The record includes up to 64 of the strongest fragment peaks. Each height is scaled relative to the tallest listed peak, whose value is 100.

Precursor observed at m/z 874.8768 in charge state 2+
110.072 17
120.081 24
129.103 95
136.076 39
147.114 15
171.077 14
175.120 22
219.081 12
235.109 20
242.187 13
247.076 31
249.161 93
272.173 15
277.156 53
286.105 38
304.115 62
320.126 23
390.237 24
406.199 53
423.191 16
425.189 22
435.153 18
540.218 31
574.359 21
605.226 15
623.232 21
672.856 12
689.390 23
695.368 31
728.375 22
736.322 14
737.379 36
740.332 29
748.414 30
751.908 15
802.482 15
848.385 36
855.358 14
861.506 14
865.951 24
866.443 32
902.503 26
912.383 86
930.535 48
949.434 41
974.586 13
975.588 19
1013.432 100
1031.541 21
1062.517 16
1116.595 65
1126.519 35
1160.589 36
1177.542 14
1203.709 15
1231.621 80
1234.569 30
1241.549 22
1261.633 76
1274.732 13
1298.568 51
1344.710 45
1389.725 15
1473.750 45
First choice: TSDFGDLTGDTVDM[+15.9949]MK (confidence 50%); TSDFGDLTGDTVDMM[+15.9949]K (confidence 50%)
These differ only in where the modification sits.
Source protein: Aspartate aminotransferase (aspC, Q6M080)
Location: 35-50
Protein's organism: Methanococcus maripaludis
Precursor neutral mass: 1747.739 Da
Fragment annotation for the leading candidate: 120.081 is imm F, 129.103 is y1-H2O, 147.114 is y1, 171.077 is b2-H2O, 286.105 is b3-H2O, 304.115 is b3, 320.126 is int. DFG, 425.189 is y3, 435.153 is int. DFGD, 540.218 is y4, 605.226 is b6-H2O, 623.232 is b6, 736.322 is b7, 740.332 is y6, 848.385 is y8-CH4SO, 855.358 is y7, 912.383 is y8, 949.434 is y9-CH4SO, 1013.432 is y9, 1062.517 is y10-CH4SO, 1126.519 is y10, 1177.542 is y11-CH4SO, 1234.569 is y12-CH4SO, 1241.549 is y11, 1298.568 is y12
Another precursor seems to contribute: YIELDGEGAIDAIKDK [z=2] - 277.156 is b2, 390.237 is y3, 406.199 is b3, 574.359 is y5, 689.390 is y6, 930.535 is y9, 1116.595 is y11, 1231.621 is y12, 1344.710 is y13, 1473.750 is y14

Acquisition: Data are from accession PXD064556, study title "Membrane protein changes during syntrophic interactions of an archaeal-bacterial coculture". Species listed for the study: Nitratidesulfovibrio vulgaris str. Hildenborough and Methanococcus maripaludis S2. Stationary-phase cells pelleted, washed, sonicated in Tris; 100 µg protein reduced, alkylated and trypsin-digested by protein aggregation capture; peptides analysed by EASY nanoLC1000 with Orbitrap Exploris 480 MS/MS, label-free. Conditions of this sample: material: whole cells; medium: CCMA medium, anaerobic, 37 °C; time: stationary phase. Digestion protease: trypsin. For these measurements the instrument was Orbitrap Exploris 480 and fragmentation was done by HCD.